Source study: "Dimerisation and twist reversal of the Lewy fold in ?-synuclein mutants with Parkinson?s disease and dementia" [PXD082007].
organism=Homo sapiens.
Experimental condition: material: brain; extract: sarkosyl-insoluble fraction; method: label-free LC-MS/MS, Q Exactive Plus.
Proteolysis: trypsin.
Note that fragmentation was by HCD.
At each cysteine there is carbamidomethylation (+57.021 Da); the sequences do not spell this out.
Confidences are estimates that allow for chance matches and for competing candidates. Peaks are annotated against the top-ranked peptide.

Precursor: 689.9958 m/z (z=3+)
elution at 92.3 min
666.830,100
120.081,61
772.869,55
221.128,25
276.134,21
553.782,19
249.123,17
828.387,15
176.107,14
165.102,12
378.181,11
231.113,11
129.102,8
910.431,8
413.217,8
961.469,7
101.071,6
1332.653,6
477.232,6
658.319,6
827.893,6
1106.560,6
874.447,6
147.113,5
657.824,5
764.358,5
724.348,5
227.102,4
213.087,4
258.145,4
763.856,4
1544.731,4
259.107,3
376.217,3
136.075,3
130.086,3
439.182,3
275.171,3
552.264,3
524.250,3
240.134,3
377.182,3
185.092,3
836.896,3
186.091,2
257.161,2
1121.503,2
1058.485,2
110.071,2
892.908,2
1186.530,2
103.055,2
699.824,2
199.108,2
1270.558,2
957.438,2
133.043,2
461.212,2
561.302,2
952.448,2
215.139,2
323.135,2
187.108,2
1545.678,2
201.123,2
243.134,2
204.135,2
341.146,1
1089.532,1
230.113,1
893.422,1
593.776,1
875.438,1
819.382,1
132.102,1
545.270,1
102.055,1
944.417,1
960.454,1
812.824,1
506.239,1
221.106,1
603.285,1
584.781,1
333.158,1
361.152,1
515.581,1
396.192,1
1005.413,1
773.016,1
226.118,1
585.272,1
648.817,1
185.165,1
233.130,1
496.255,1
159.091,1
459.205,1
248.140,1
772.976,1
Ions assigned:
147.113: y1
275.171: y2
376.217: y3
561.302: y5
1106.560: y9
553.782: y9++
1332.653: y11
666.830: y11++
1544.731: y13
772.869: y13++
836.896: y14++
910.431: y15++
249.123: b2
396.192: b3
524.250: b4
129.102: y1-H2O
130.086: y1-NH3
257.161: y2-H2O
258.145: y2-NH3
496.255: y8-H2O++
1089.532: y9-NH3
545.270: y9-NH3++
657.824: y11-H2O++
658.319: y11-NH3++
764.358: y13-NH3++
827.893: y14-H2O++
828.387: y14-NH3++
231.113: b2-H2O
378.181: b3-H2O
506.239: b4-H2O
944.417: b8-H2O
221.128: a2
185.092: int(PD-CO)
199.108: int(PE-CO)
213.087: int(PD)
226.118: int(QP)
227.102: int(PE)
230.113: int(QT)
248.140: int(FQ-CO)
276.134: int(FQ)
341.146: int(QPD)
377.182: int(TFQ)
439.182: int(PDPE)
603.285: int(PREYG)
101.071: imm(Q)
102.055: imm(E)
120.081: imm(F)
136.075: imm(Y)
Proposed peptide: FTFQPDPEPREYGQTQK
ID confidence: 0.99
Also possible: none found
Chemical formula: C93H134N24O30
Theoretical neutral mass: 2066.9698 Da
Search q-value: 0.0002
Protein match: 2-oxoisovalerate dehydrogenase subunit beta, mitochondrial (BCKDHB, P21953)
Residues: 54-70
Protein's organism: Homo sapiens
Observed mass: 2066.966 Da
Order not fixed by the main ion series: F1-T2, P5-D6, P7-E8, P9-Y12, G13-Q14